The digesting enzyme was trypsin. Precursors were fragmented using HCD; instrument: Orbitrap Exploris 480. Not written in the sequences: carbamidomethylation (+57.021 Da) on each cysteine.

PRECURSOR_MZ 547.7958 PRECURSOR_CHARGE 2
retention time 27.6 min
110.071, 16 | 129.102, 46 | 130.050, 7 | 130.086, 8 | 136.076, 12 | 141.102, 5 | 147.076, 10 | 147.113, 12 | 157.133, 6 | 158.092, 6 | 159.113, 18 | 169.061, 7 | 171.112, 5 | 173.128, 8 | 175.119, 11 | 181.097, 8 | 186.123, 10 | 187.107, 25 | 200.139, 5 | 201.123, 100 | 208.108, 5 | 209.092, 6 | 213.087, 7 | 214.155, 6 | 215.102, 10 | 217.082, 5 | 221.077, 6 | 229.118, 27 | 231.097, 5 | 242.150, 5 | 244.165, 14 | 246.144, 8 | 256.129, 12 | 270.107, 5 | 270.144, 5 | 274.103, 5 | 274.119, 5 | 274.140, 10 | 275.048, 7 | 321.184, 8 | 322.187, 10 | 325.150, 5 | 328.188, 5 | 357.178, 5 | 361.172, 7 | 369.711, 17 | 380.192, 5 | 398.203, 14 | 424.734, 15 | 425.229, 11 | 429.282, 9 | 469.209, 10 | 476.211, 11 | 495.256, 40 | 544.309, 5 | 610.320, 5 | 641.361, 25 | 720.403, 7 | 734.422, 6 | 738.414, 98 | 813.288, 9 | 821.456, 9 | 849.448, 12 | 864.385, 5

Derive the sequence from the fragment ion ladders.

Taking the precursor at m/z 547.7958 with its charge of 2+, we get a neutral mass of 1093.577 Da.

Reading the y ions from the C-terminus, with water plus a proton (19.018) as the start:
y1 147.113: +128.095 = K
y2 244.165: +97.052 = P
y4 429.282: +185.117 = tentatively G + K, order unknown
y5 544.309: +115.027 = D
y6 641.361: +97.052 = P
y7 738.414: +97.053 = P
Spacing between the final y ion and MH+: 356.17 = unidentified residues

In the b series, reading runs from the N-terminus and begins at a proton (1.007):
b2 229.118: +228.111 = tentatively D + L/I, or E + V, or M + P, order unknown
b3 357.178: +128.060 = Q

That gives <228.111>QPPD<185.117>PK; these steps do not settle the rest.

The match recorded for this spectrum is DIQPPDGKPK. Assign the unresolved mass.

DI accounts for the 228.111 gap (calc. 228.111).
GK accounts for the 185.117 gap (calc. 185.116).
Calculated mass 1093.577 Da; observed 1093.577 Da.

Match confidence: 99%
Interpreted peaks: 201.123 a2 | 738.414 y7 | 129.102 y1-H2O | 495.256 PPDGK internal | 229.118 b2 | 641.361 y6 | 369.711 y7 2+ | 424.734 y8-H2O 2+ | 398.203 PDGK internal | 244.165 y2 | 147.113 y1 | 849.448 y8-NH3 | 425.229 y8-NH3 2+ | 186.123 GK internal | 429.282 y4 | 321.184 y6 2+ | 130.086 y1-NH3 | 213.087 PD internal | 720.403 y7-H2O | 214.155 IQ-CO internal | 242.150 IQ internal | 357.178 b3 | 270.107 PDG internal | 544.309 y5